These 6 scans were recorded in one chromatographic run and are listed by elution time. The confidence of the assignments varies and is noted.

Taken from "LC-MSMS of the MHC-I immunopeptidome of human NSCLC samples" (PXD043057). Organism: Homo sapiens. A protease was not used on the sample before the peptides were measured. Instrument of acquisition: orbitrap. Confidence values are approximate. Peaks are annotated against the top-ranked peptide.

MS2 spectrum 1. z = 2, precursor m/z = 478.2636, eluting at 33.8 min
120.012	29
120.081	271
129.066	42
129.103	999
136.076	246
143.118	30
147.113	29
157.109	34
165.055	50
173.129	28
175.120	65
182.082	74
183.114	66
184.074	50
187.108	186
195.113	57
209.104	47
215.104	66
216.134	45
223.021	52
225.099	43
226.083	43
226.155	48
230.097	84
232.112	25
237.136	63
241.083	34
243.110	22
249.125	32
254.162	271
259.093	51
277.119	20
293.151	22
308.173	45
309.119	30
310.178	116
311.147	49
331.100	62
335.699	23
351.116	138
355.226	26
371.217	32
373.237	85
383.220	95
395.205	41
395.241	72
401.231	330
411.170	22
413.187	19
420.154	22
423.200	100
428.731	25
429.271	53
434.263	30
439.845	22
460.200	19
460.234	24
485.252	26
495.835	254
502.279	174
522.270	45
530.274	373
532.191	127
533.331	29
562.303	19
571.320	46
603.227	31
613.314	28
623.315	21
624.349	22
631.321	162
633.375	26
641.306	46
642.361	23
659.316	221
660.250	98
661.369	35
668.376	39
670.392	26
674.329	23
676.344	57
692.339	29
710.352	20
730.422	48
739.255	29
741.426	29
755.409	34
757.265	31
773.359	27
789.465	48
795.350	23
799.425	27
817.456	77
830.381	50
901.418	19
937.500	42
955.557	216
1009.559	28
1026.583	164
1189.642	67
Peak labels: 187.108 a2, 423.200 b4, 215.104 b2, 522.270 b5, 395.205 a4, 371.217 y7^2, 434.263 y4, 741.426 y7, 692.339 b7-H2O, 533.331 y5, 670.392 y6, 335.699 y6^2, 623.315 b6, 710.352 b7
Match: DVAHVTSKV
Match probability: 0.90

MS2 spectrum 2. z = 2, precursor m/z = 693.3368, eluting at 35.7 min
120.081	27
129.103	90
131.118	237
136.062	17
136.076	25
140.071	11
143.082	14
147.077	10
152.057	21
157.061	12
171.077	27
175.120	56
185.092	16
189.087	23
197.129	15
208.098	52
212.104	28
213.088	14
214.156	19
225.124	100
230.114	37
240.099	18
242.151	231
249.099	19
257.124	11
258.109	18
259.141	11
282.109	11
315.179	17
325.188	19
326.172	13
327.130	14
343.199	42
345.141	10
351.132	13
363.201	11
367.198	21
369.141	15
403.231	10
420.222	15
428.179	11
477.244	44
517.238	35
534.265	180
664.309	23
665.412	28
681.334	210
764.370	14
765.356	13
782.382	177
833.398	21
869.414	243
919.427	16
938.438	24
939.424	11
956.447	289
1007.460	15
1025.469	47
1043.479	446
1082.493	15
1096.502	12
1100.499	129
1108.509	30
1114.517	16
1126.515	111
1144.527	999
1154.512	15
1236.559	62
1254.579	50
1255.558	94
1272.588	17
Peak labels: 1144.527 y12, 1043.479 y11, 956.447 y10, 869.414 y9, 242.151 b2, 681.334 y7, 534.265 y6, 782.382 y8, 1126.515 y12-H2O, 225.124 b2-NH3, 1255.558 y13-NH3, 175.120 y1, 1254.579 y13-H2O, 1025.469 y11-H2O, 477.244 y5, 343.199 b3, 230.114 internal-QT, 517.238 y6-NH3, 212.104 internal-QT-H2O, 171.077 internal-TS-H2O, 120.081 Imm-F, 938.438 y10-H2O, 189.087 internal-TS, 664.309 y7-NH3, 214.156 a2, 325.188 b3-H2O, 1272.588 y13, 420.222 y4, 764.370 y8-H2O, 326.172 b3-NH3, 765.356 y8-NH3, 939.424 y10-NH3, 259.141 y2-NH3, 363.201 y3
Match: LQTSSSTFGGGSTR
Match probability: 0.99

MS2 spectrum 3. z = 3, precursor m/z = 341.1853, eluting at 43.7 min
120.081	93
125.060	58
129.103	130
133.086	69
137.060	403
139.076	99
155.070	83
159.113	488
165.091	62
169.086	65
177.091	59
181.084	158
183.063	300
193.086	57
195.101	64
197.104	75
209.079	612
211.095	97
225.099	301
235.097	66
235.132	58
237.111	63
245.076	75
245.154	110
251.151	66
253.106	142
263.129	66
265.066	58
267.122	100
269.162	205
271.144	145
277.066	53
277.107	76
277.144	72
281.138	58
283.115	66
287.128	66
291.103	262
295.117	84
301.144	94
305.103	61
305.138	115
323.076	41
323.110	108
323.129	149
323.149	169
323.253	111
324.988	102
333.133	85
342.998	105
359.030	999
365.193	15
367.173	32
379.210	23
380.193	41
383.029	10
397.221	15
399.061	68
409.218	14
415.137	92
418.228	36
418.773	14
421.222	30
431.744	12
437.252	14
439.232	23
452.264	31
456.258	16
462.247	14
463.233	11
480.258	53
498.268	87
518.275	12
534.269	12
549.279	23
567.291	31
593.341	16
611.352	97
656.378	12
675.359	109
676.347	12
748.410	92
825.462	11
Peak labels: 159.113 a2, 269.162 y2, 611.352 y5, 748.410 y6, 498.268 y4, 251.151 y2-H2O, 480.258 y4-H2O, 380.193 y3-NH3, 418.228 y7^2, 379.210 y3-H2O, 593.341 y5-H2O, 397.221 y3, 409.218 y7-H2O^2
Match: SVSHITQHL
Match probability: 0.90

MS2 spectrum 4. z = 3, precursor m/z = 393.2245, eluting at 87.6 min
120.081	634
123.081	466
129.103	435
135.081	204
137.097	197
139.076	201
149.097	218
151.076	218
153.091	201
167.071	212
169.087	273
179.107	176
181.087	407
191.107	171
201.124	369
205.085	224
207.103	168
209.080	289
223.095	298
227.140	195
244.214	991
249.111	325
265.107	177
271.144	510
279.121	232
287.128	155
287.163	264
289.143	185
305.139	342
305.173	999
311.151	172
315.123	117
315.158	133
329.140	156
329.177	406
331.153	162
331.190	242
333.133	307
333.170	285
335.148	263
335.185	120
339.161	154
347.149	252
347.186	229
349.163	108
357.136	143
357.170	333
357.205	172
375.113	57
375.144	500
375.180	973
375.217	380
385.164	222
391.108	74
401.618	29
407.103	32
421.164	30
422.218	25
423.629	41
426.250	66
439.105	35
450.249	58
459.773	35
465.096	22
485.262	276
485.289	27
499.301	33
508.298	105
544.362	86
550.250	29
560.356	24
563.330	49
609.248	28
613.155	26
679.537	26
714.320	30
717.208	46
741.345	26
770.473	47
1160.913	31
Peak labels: no assignments
Match: unidentified

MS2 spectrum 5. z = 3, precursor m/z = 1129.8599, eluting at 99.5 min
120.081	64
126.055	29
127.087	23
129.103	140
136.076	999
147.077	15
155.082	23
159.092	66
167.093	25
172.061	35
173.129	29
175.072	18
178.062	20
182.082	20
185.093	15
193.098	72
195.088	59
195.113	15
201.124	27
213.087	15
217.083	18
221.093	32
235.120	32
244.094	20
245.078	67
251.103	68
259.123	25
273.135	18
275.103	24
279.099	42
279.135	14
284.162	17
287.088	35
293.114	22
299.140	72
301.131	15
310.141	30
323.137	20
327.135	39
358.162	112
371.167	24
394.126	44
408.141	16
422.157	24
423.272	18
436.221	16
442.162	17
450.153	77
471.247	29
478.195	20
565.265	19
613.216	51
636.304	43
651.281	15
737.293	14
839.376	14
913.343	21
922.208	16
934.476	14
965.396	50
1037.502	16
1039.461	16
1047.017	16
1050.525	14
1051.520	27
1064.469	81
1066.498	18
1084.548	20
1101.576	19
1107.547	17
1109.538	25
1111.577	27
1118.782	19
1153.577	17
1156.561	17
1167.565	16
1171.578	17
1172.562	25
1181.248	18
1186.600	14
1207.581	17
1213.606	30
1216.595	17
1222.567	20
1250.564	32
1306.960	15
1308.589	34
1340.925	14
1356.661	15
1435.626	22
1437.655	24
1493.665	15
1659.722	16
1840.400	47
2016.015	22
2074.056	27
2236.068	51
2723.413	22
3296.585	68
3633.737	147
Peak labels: no assignments
Match: unidentified

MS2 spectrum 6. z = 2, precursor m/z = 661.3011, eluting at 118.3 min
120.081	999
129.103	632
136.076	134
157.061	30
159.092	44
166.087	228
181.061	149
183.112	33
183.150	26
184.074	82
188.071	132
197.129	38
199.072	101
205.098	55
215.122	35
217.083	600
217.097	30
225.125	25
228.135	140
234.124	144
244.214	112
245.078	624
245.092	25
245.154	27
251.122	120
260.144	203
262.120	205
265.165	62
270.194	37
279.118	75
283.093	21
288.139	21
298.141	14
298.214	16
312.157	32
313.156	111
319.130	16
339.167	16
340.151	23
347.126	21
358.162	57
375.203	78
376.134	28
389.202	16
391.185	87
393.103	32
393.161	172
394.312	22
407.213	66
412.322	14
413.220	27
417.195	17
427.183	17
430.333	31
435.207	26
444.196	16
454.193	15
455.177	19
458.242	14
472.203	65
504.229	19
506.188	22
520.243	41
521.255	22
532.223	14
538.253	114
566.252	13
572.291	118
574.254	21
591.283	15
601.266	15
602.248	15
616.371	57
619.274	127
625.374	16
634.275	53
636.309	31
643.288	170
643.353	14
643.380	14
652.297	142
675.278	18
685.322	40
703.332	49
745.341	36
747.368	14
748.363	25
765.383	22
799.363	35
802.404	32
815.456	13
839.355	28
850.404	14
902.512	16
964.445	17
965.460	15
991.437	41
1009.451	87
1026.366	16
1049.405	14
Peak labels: 120.081 Imm-F, 245.078 b2, 217.083 a2, 166.087 y1, 262.120 internal-NF, 260.144 internal-MK, 393.161 internal-NFM, 234.124 internal-NF-CO, 652.297 precursor-H2O^2, 228.135 internal-IN, 619.274 b5, 251.122 internal-FM-CO, 572.291 y4, 538.253 internal-FMKM, 313.156 y2, 391.185 internal-MKM, 1009.451 b8, 375.203 internal-INF, 279.118 internal-FM, 407.213 internal-FMK, 472.203 b4, 358.162 b3, 703.332 y5, 991.437 b8-H2O, 340.151 b3-H2O, 521.255 internal-NFMK, 455.177 b4-NH3, 417.195 y6-NH3^2, 964.445 y7, 444.196 y3, 602.248 b5-NH3, 601.266 b5-H2O, 454.193 b4-H2O, 591.283 a5, 850.404 y6
Match: DEINFMKMFF
Match probability: 0.99